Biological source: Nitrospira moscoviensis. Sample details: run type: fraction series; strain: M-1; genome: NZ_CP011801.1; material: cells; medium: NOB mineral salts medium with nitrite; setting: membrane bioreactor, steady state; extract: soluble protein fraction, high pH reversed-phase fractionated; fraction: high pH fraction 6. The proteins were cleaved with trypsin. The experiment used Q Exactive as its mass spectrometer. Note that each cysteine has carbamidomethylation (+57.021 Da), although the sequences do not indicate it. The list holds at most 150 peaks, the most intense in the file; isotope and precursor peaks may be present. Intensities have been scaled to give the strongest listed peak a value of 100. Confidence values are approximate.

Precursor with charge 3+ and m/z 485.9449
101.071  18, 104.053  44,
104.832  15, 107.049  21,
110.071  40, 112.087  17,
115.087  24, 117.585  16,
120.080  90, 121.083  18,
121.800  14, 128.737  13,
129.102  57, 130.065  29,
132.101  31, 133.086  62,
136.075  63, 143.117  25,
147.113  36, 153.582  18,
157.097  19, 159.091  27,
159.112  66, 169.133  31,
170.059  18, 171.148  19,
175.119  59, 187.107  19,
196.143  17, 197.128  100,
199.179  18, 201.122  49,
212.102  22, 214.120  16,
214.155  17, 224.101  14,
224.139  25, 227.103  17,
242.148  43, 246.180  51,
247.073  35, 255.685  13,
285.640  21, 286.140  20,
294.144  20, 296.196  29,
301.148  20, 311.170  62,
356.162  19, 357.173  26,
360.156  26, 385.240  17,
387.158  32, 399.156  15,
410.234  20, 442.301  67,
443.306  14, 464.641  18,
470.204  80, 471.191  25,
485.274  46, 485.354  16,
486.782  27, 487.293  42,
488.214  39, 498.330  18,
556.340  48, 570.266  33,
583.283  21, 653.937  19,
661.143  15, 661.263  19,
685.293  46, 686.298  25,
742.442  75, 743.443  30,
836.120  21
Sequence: QLMDILSVNPVVK, near certain, 99%
Modifications: none
Theoretical neutral mass: 1454.8167 Da
Intensity explained: 36%
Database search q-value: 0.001
Taxon: Nitrospira moscoviensis
Stretches of unproven order: Q1-L2, M3-D4, S7-V8, P10-V11
Peak assignments: 101.07 [a1], 104.05 [imm(M)], 129.10 [y1-H2O], 147.11 [y1], 214.16 [a2], 224.14 [b2-H2O], 242.15 [b2], 246.18 [y2], 296.20 [int. PVV], 301.15 [int. SVN], 311.17 [int. VNP], 356.16 [b3-NH3], 360.16 [int. LMD], 410.23 [int. VNPV], 442.30 [y4], 443.31 [y4+i], 470.20 [b4-H2O], 471.19 [b4-NH3], 488.21 [b4], 556.34 [y5], 583.28 [b5-H2O], 742.44 [y7], 743.44 [y7+i]